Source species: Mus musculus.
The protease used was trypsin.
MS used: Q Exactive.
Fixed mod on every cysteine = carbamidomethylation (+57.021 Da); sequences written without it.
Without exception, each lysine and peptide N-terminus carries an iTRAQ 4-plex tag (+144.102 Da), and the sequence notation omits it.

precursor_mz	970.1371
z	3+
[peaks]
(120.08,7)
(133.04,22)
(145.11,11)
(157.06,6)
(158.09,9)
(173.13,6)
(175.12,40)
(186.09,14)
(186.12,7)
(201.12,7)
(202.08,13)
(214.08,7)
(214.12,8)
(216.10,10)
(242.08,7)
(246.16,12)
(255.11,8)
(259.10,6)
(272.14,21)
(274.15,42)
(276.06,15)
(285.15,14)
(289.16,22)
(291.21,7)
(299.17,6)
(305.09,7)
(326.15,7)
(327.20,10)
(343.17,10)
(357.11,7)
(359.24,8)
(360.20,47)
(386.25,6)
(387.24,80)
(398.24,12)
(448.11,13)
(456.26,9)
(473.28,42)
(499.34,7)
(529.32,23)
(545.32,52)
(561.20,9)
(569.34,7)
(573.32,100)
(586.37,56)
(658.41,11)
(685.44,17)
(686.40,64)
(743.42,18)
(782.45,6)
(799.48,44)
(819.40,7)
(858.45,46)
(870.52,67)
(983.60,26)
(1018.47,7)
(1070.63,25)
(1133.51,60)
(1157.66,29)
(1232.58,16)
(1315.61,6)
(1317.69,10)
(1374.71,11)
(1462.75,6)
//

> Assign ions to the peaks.
175.12 (y1), 289.16 (y2), 360.20 (y3), 473.28 (y4), 586.37 (y5), 685.44 (y6), 799.48 (y7), 870.52 (y8), 983.60 (y9), 1070.63 (y10), 1157.66 (y11), 1317.69 (y12), 1374.71 (y13), 274.15 (b1), 387.24 (b2), 573.32 (b3), 686.40 (b4), 743.42 (b5), 858.45 (b6), 1018.47 (b7), 1133.51 (b8), 1232.58 (b9), 158.09 (y1-NH3), 272.14 (y2-NH3), 343.17 (y3-NH3), 456.26 (y4-NH3), 569.34 (y5-NH3), 782.45 (y7-NH3), 1315.61 (b10-H2O), 246.16 (a1), 359.24 (a2), 545.32 (a3), 658.41 (a4), 173.13 (int(VT-CO)), 186.09 (int(AN)), 186.12 (int(NV-CO)), 201.12 (int(VT)), 202.08 (int(NS)), 214.12 (int(NV)), 216.10 (int(TN)), 259.10 (int(NSG)), 276.06 (int(DC)), 285.15 (int(ANV)), 299.17 (int(LAN)), 305.09 (int(SGC)), 327.20 (int(NVL)), 398.24 (int(LANV)), 448.11 (int(GDCD)), 133.04 (immonium C(cam)), 145.11 (cleaved tag)

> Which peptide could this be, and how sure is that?
ELWLGDCDVTNSGCSSLANVLLANR
Assignment confidence: confident, 99%
Alternative assignments: none in contention